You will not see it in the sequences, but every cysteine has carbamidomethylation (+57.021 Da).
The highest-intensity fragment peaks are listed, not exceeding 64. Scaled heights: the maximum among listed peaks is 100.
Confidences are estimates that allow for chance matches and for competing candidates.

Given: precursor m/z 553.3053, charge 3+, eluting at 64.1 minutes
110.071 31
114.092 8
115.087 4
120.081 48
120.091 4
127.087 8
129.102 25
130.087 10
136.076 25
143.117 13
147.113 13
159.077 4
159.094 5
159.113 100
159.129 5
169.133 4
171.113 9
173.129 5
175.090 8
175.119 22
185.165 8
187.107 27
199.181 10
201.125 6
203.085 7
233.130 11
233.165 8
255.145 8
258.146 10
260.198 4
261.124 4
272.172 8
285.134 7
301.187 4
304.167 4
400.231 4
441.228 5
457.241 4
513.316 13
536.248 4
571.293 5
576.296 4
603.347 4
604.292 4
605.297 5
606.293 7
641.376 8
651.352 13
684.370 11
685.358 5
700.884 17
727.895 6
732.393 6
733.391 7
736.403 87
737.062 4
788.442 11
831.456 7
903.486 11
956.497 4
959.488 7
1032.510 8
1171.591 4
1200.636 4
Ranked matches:
1. SVAVLREDFQIQPR (0.99)
Mods: none | Chemical formula: C73H120N22O22 | Precursor mass error: -0.4 ppm | Share of listed intensity explained: 57% | Bond coverage: 10 of 13 | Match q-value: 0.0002 | Protein match: Roundabout homolog 4 (ROBO4, Q8WZ75) | Residues: 131-144 | Organism: Homo sapiens | Peptide ends: one end was not made by the enzyme | Residues the ladder does not order: S1-V2, L5-R6, E7-D8
Annotation: {"159.113": "a2+", "736.403": "y12++", "120.081": "imm F", "187.107": "b2+", "175.119": "y1+", "700.884": "y11++", "651.352": "y10++", "513.316": "y4+", "143.117": "internal VA-CO", "788.442": "y6+", "258.146": "b3+", "171.113": "internal VA", "272.172": "y2+", "255.145": "y2-NH3+", "641.376": "y5+", "1032.510": "y8+", "733.391": "b13-H2O++", "727.895": "y12-NH3++", "685.358": "b12-NH3++", "400.231": "y3+", "1171.591": "y9-NH3+"}

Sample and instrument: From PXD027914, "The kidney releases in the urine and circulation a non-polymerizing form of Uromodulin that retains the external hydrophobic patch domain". The specimen is from Homo sapiens. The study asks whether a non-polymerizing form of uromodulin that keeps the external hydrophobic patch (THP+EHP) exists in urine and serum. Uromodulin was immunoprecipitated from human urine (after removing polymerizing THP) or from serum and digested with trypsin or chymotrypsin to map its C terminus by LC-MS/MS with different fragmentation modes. Recorded for this sample: material: urine; method: Orbitrap Exploris 480, FAIMS 3 compensation voltages, 180 min gradient. The enzyme used for digestion was trypsin. Fragmentation was carried out by HCD.